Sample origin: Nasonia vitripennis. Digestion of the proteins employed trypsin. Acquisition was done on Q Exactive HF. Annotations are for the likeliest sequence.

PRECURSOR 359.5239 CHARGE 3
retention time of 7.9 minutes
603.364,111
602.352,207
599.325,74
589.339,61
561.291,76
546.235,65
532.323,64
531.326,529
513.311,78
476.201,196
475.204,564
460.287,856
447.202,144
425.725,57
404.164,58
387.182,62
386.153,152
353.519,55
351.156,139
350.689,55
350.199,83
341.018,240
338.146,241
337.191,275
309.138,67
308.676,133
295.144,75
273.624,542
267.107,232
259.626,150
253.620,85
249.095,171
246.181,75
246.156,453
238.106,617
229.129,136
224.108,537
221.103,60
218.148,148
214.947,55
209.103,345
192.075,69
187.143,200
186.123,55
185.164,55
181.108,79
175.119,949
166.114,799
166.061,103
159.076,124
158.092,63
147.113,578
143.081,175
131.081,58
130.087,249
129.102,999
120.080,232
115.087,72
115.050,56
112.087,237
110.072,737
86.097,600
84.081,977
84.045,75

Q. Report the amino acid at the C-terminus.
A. R, that is, arginine.

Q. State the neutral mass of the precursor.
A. 1075.550 Da, found by subtracting 1.00728 from the m/z and multiplying the difference by 3.

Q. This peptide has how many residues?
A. Residue count: 10.

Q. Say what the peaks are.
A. 175.119: y1; 246.156: y2; 460.287: y4; 531.326: y5; 209.103: b2; 338.146: b3; 475.204: b4; 238.106: b4(2+); 546.235: b5; 273.624: b5(2+); 158.092: y1-NH3; 229.129: y2-NH3; 513.311: y5-H2O; 425.725: y8-H2O(2+); 181.108: a2; 353.519: parent-H2O(3+); 115.087: int AA-CO; 143.081: int AA; 249.095: int HE-H2O; 267.107: int HE; 404.164: int HEH; 84.045: immonium E-H2O; 86.097: immonium L/I; 110.072: immonium H; 112.087: immonium R-NH3

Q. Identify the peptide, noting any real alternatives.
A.
#1 AHEHAATIAR - near certain

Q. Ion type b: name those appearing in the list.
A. b2, b3, b4 and b5.

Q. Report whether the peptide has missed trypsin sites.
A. Zero.

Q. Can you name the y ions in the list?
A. y1, y2, y4 and y5.

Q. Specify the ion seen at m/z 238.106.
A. What appears at m/z 238.106 is b4(2+), namely the first 4 residues (AHEH), charge 2+.